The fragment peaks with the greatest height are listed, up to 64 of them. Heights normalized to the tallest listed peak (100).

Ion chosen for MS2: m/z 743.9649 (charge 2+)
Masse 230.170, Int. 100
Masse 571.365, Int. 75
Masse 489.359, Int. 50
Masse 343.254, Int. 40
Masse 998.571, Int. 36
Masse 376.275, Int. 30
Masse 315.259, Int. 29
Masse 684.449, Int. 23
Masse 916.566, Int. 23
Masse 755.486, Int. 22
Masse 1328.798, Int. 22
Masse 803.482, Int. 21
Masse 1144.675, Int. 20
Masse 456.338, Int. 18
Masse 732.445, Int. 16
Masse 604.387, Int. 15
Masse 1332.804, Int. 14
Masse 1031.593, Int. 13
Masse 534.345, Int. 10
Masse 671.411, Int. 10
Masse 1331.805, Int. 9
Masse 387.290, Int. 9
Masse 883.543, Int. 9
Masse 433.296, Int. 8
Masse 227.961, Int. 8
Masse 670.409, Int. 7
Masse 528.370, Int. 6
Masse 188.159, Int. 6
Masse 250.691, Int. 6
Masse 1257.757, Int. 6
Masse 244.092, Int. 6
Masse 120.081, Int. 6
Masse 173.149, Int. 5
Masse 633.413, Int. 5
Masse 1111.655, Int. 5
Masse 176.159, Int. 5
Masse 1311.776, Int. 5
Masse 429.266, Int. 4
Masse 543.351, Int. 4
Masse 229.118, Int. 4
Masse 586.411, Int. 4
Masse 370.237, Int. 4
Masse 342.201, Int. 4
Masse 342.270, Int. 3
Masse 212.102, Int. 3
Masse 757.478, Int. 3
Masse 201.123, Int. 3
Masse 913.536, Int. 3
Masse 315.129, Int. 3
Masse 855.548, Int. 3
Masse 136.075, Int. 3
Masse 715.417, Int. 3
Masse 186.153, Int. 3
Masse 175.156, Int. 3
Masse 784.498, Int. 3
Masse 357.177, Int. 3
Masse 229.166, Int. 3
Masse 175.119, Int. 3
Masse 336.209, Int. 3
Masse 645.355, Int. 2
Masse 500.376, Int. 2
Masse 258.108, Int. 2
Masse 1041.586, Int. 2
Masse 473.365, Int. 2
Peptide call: (tmt)-ILDLAQDLK(tmt)
ID confidence: 99%
Could also be: none in contention
Formula: C62[13C]8H121N13[15N]2O19 | Error: -1.3 ppm | Share of listed intensity explained: 74% | Cleavages seen: 8 of 8 | From protein: Not1, isoform H (Not1, A0A0B4LEZ3) | Position in protein: 640-648 | Order taken from the database: none
Annotated peaks:
m/z 201.12: int(LD-CO)
m/z 229.12: int(LD)
m/z 230.17: intact tag
m/z 244.09: int(QD)
m/z 315.13: int(AQD)
m/z 315.26: a1
m/z 342.20: int(LDL)
m/z 343.25: b1
m/z 357.18: int(QDL)
m/z 376.28: y1
m/z 456.34: b2
m/z 489.36: y2
m/z 571.37: b3
m/z 604.39: y3
m/z 684.45: b4
m/z 715.42: y4-NH3
m/z 732.45: y4
m/z 755.49: b5
m/z 803.48: y5
m/z 855.55: a6
m/z 883.54: b6
m/z 916.57: y6
m/z 998.57: b7
m/z 1031.59: y7
m/z 1111.66: b8
m/z 1144.68: y8

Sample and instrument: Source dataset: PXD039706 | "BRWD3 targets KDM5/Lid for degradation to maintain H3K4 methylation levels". Source organism: Drosophila melanogaster. The peptides result from digestion with trypsin. Measured on Orbitrap Fusion (HCD).